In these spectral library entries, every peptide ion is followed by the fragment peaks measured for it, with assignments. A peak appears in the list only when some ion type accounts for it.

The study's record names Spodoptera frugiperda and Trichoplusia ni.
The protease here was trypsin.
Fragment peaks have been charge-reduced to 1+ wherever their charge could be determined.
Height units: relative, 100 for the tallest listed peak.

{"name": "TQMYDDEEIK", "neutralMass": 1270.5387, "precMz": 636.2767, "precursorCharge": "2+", "mz_values": [129.1024, 130.0864, 136.0758, 147.1129, 202.1188, 212.1029, 213.0870, 230.1136, 245.0767, 259.0933, 260.1970, 360.1019, 361.1542, 371.2291, 374.1199, 389.2394, 394.1239, 410.1382, 489.1440, 500.2718, 518.2828, 523.1653, 525.1648, 633.3081, 748.3361, 911.3994, 1042.4391, 1152.4875, 1153.4730], "intensity_values": [25, 16, 23, 35, 9, 13, 5, 100, 7, 9, 23, 8, 8, 11, 14, 7, 8, 4, 16, 4, 12, 5, 5, 16, 24, 36, 47, 7, 8], "ann": ["y1-H2O", "y1-NH3", "Y immonium", "y1", "a2", "b2-H2O", "b2-NH3", "b2", "int. DE", "int. EE", "y2", "int. DDE", "b3", "y3-H2O", "int. DEE", "y3", "int. YDD", "int. MYD", "int. DDEE", "y4-H2O", "y4", "int. YDDE", "int. MYDD", "y5", "y6", "y7", "y8", "y9-H2O", "y9-NH3"]}
Confidence: almost certain, 99%

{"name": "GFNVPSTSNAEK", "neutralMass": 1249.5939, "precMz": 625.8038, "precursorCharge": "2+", "mz_values": [120.0810, 129.1024, 130.0864, 147.1129, 177.1024, 205.0973, 258.1435, 291.1448, 319.1403, 347.1923, 417.2043, 461.2404, 487.2119, 548.2667, 558.2508, 649.3148, 736.3459, 815.3895, 816.3765, 833.3997, 932.4674], "intensity_values": [19, 65, 6, 10, 50, 46, 8, 6, 60, 4, 10, 5, 3, 8, 6, 7, 11, 5, 7, 100, 4], "ann": ["F immonium", "y1-H2O", "y1-NH3", "y1", "a2", "b2", "y2-H2O", "a3", "b3", "y3", "y8++", "y4", "int. PSTSN", "y5", "int. PSTSNA", "y6", "y7", "y8-H2O", "y8-NH3", "y8", "y9"]}
Confidence: almost certain, 99%